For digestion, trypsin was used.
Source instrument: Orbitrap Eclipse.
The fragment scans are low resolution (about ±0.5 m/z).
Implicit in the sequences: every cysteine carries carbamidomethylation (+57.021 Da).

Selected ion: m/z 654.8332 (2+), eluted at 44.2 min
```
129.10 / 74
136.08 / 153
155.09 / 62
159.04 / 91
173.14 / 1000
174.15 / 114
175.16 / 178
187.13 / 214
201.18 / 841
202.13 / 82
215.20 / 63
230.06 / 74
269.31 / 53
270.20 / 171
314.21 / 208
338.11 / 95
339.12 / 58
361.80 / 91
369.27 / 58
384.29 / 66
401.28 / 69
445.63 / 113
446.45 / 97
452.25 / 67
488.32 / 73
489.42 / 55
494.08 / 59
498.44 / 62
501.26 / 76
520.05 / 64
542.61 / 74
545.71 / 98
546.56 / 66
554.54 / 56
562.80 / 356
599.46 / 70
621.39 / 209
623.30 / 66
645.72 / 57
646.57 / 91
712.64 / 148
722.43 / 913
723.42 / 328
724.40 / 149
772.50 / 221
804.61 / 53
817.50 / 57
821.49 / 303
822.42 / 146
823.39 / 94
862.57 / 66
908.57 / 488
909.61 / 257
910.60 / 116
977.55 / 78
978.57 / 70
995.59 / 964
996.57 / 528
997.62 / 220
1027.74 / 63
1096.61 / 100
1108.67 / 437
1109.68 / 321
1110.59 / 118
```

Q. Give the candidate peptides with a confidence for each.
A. SILSSVTCNTAR
Estimated probability: 0.99

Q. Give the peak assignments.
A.
173.14	a2
175.16	y1
201.18	b2
314.21	b3
361.80	y6 2+
384.29	b4-NH3
401.28	b4
488.32	b5
498.44	y9 2+
621.39	y5
722.43	y6
723.42	y6 isotope
821.49	y7
822.42	y7 isotope
908.57	y8
909.61	y8 isotope
977.55	y9-H2O
995.59	y9
996.57	y9 isotope
1108.67	y10
1109.68	y10 isotope